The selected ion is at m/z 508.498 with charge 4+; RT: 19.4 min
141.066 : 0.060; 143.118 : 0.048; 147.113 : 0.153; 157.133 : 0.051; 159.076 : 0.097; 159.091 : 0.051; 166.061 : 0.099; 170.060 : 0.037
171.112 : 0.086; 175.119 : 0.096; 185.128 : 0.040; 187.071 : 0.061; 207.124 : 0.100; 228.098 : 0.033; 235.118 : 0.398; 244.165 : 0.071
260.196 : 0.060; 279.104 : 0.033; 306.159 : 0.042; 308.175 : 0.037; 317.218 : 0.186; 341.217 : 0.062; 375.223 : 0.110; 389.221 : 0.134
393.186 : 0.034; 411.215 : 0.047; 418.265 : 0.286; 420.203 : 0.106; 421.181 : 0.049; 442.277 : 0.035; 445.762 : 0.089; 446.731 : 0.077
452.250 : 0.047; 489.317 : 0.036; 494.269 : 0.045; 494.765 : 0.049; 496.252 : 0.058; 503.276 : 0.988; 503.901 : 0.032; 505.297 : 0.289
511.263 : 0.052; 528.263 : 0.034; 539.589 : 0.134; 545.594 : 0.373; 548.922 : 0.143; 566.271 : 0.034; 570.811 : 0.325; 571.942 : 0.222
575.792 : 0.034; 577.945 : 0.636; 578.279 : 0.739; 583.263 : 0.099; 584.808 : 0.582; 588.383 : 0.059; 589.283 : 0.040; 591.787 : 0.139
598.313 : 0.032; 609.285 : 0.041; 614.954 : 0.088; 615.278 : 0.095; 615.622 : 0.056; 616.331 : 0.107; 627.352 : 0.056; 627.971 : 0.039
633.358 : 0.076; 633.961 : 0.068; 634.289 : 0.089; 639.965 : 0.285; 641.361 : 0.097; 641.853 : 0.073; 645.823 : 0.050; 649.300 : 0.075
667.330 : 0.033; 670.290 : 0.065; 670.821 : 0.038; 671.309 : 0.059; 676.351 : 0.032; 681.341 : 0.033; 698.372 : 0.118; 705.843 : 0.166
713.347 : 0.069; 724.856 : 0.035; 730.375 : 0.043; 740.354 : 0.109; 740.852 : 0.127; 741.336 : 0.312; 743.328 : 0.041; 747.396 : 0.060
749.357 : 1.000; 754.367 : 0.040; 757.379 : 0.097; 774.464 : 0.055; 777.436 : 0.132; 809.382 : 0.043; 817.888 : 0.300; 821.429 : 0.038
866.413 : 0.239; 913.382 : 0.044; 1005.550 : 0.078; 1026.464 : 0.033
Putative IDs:
1. LGEPHSIDRLGDASYNMR (almost certain)
Chemical formula: C85H135N27O29S; Calculated monoisotopic mass: 2029.9640 Da; Matched intensity: 41%; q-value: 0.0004; Source protein: Soluble lytic murein transglycosylase SdpA (sdpA, A0A0H3C7P1); Observed mass: 2029.963 Da
Peak assignments: 749.357 y13^2, 578.279 y15^3+i, 577.945 y15^3, 545.594 y14^3, 741.336 y6, 817.888 y14^2, 639.965 y17^3, 866.413 y15^2, 705.843 y12^2, 591.787 y10^2, 740.852 y13-H2O^2+i, 740.354 y13-H2O^2, 420.203 y3, 583.263 y4, 175.119 y1, 171.112 b2, 649.300 y11^2, 670.290 y5, 645.823 b12^2, 421.181 GEPH internal, 143.118 a2, 913.382 y8, 306.159 y2, 724.856 b14^2, 681.341 b13^2, 1026.464 y9
Likely also present: LATRPTHLDYLNQSTGLK (4+), giving 147.113 y1, 185.128 b2, 260.196 y2, 317.218 y3, 418.265 y4, 442.277 b4, 505.297 y5, 633.358 y6, 747.396 y7, 777.436 b7, 1005.550 b9

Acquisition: Taxonomy: Caulobacter vibrioides NA1000. Conditions of this sample: strain: NA1000; material: cells; genotype: wild type; time: exponential phase; medium: PYE; extract: SCX fraction, IMAC phosphopeptide enrichment. Digestion: trypsin. Acquisition details: instrument Q Exactive, fragmentation HCD.